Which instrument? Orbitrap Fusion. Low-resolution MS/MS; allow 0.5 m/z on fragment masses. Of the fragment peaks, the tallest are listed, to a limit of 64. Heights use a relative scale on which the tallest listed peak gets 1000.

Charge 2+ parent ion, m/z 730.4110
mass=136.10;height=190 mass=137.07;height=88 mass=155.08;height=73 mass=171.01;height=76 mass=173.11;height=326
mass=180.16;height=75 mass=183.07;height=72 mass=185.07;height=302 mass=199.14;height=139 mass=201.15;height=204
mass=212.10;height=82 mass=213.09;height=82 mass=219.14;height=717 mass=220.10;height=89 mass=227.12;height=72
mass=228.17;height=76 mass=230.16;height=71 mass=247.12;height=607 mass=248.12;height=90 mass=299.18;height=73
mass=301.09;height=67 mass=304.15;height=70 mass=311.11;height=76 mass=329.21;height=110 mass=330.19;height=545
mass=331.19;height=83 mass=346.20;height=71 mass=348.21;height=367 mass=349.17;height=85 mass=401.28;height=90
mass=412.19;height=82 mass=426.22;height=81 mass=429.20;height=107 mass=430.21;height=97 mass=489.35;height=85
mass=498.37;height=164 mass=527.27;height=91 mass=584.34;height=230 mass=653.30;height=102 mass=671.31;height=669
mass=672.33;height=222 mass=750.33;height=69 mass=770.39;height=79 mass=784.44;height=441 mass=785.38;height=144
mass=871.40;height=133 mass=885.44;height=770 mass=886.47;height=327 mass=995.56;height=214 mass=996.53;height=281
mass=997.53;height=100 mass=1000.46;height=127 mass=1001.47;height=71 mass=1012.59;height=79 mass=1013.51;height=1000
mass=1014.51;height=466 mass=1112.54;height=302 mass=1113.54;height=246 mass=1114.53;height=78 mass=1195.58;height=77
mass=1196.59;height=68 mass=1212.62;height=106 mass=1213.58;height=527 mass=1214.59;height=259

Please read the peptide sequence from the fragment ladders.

Since the precursor at m/z 730.4110 has charge 2+, its neutral mass is 1458.807 Da.

Start at 19.018 (water plus a proton) and follow the y series from the C-terminus:
y? 185.07: +166.05 = residues left unassigned
y? 426.22: +241.15 = a gap that could be K/Q + L/I
y? 527.27: +101.05 = T
y? 584.34: +57.07 = G
y? 671.31: +86.97 = S
y? 784.44: +113.13 = L/I
y? 885.44: +101.00 = T
y? 1013.51: +128.07 = K/Q
y? 1112.54: +99.03 = V
y? 1213.58: +101.04 = T
The gap from the last y ion to the whole peptide (MH+) is 246.23, which corresponds to a gap that could be D + M, or F + V, or M(+15.99) + V

The b series is read from the N-terminus and starts from a proton (1.007):
b2 247.12: +246.11 = a gap that could be D + M, or F + V, or M(+15.99) + V
b3 348.21: +101.09 = T

Combined: [246.11]TV(K/Q)TLSGT[241.15][166.05]. These steps give only the mass of each gap. L stands for leucine or isoleucine, which have the same mass.

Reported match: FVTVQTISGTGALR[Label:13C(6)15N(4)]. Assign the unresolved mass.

Gap 246.11 -> FV (246.137)
Gap 241.15 -> GAL (241.143)
Gap 166.05 -> R[Label:13C(6)15N(4)] (166.109)
Calculated mass 1458.807 Da; observed 1458.807 Da.

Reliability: 99%
Peak identities:
185.07 y1
219.14 a2
230.16 b2-17
247.12 b2
330.19 b3-18
348.21 b3
426.22 y4
429.20 b4-18
498.37 y10-18^2
527.27 y5
584.34 y6
653.30 y7-18
671.31 y7
672.33 y7 iso1
784.44 y8
785.38 y8 iso1
885.44 y9
886.47 y9 iso1
995.56 y10-18
996.53 y10-17
997.53 y10-17 iso1
1013.51 y10
1014.51 y10 iso1
1112.54 y11
1113.54 y11 iso1
1195.58 y12-18
1213.58 y12
1214.59 y12 iso1